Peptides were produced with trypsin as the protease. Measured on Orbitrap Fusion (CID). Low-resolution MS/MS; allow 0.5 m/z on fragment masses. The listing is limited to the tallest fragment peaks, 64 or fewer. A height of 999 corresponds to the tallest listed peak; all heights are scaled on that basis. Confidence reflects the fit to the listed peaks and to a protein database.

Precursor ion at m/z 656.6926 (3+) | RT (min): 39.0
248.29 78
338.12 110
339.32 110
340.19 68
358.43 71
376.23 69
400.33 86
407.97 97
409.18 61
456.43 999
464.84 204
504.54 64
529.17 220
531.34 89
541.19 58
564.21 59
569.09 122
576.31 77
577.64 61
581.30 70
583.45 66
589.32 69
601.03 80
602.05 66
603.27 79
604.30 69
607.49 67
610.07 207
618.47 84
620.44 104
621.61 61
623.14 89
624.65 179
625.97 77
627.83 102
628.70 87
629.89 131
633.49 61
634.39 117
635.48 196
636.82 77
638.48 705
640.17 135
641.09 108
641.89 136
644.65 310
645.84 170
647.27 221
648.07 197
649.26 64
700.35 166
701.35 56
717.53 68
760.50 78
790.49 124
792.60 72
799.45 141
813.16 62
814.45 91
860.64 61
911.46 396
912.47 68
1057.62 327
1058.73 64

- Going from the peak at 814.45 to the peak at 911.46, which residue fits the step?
  The peaks are 97.01 apart, matching proline (P) with residue mass 97.05.

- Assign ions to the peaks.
  400.33 -> b6(2+) | 407.97 -> y7(2+) | 456.43 -> y8(2+) | 529.17 -> b8(2+) | 576.31 -> y10-18(2+) | 603.27 -> y5-17 | 620.44 -> y5 | 700.35 -> b5 | 701.35 -> b5 13C | 799.45 -> b6 | 814.45 -> y7 | 911.46 -> y8 | 912.47 -> y8 13C | 1057.62 -> b8 | 1058.73 -> b8 13C

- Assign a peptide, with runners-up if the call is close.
  [+229.1629]-QSGVVVEEPPPSK[+42.0106]TSR (0.99)

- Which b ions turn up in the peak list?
  b5, b6 and b8.

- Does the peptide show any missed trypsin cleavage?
  The peptide contains none.

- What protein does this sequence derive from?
  Cyclin-dependent kinase 12 (CDK12, Q9NYV4), residues 1052 to 1067.

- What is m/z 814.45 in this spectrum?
  mz=814.45; ion=y7; description=the last 7 residues (PPSKTSR), charge 1+